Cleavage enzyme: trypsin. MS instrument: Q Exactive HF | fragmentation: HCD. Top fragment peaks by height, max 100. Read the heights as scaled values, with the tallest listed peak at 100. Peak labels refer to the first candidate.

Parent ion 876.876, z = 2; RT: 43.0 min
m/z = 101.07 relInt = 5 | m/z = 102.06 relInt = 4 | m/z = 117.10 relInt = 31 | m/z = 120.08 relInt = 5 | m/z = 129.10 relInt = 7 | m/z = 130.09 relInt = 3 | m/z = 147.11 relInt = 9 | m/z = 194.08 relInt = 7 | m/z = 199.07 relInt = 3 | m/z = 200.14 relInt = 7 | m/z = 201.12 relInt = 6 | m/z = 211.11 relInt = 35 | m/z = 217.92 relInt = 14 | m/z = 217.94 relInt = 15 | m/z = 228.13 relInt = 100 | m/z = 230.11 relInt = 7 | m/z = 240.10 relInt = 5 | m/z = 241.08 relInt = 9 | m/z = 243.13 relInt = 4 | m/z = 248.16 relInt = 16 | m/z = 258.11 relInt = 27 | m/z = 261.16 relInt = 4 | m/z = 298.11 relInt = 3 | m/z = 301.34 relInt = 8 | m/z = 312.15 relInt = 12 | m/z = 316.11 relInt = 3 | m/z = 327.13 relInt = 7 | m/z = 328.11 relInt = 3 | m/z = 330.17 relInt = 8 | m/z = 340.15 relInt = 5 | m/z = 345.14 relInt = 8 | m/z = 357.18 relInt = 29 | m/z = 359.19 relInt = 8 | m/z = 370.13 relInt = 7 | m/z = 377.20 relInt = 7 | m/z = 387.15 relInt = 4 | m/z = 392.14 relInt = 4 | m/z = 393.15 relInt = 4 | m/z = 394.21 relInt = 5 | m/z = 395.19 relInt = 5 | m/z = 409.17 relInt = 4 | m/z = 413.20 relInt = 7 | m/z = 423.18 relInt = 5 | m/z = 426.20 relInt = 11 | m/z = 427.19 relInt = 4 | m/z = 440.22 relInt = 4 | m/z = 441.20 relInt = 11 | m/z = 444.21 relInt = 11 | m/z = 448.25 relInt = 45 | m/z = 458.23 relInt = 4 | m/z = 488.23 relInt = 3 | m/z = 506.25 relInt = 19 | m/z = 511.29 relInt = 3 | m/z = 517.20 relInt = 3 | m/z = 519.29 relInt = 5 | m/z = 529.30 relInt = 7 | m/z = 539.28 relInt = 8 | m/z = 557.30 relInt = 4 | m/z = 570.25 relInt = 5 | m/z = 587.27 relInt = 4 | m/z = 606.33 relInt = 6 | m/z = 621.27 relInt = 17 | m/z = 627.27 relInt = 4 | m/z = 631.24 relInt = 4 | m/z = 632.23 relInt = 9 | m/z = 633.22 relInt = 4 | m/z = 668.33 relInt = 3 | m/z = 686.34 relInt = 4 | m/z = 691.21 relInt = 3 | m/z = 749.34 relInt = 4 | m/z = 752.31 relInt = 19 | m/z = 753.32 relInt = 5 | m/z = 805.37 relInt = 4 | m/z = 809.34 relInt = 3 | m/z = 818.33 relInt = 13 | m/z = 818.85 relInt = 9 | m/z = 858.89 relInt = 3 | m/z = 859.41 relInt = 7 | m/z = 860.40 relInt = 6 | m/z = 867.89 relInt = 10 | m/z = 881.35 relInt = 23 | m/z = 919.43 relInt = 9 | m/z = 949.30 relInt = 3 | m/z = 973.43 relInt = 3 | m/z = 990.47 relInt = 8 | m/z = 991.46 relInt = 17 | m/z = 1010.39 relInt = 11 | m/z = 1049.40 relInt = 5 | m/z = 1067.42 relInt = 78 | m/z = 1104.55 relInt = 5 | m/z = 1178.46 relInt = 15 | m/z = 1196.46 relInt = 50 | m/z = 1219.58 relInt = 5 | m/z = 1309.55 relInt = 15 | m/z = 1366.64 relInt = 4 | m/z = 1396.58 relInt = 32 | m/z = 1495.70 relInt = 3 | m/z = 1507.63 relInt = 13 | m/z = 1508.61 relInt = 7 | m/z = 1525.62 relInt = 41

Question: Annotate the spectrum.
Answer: b2 at 228.13 | y9 at 1067.42 | y10 at 1196.46 | y13 at 1525.62 | b2-17 at 211.11 | y12 at 1396.58 | b3 at 357.18 | int. QE at 258.11 | y7 at 881.35 | y6 at 752.31 | y4 at 506.25 | y5 at 621.27 | y2 at 248.16 | y11 at 1309.55 | y10-18 at 1178.46 | y14-18^2+ at 818.33 | y8 at 1010.39 | b4 at 444.21 | b4-18 at 426.20 | y1 at 147.11 | b5-18 at 539.28 | int. QES at 345.14 | y3-18 at 359.19 | y1-18 at 129.10 | y3 at 377.20 | a2 at 200.14 | int. QE-28 at 230.11 | int. QES-18 at 327.13 | int. SL at 201.12 | y9-18 at 1049.40 | immonium Q at 101.07 | b3-17 at 340.15 | int. QE-18 at 240.10 | int. LE at 243.13 | b5 at 557.30 | b6 at 686.34 | int. QESL at 458.23 | immonium E at 102.06 | y4-18 at 488.23 | y1-17 at 130.09 | b6-18 at 668.33

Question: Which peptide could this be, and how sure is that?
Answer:
  VQESLEGEEMDEETK [very high, 99%]

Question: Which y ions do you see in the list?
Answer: y1, y2, y3, y4, y5, y6, y7, y8, y9, y10, y11, y12 and y13.

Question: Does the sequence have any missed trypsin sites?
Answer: The peptide contains none.

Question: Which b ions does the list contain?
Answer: b2, b3, b4, b5 and b6.

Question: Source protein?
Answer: Zinc finger FYVE domain-containing protein 1 (Zfyve1, Q810J8), residues 126 to 140 (other genes whose proteins hold it: 1).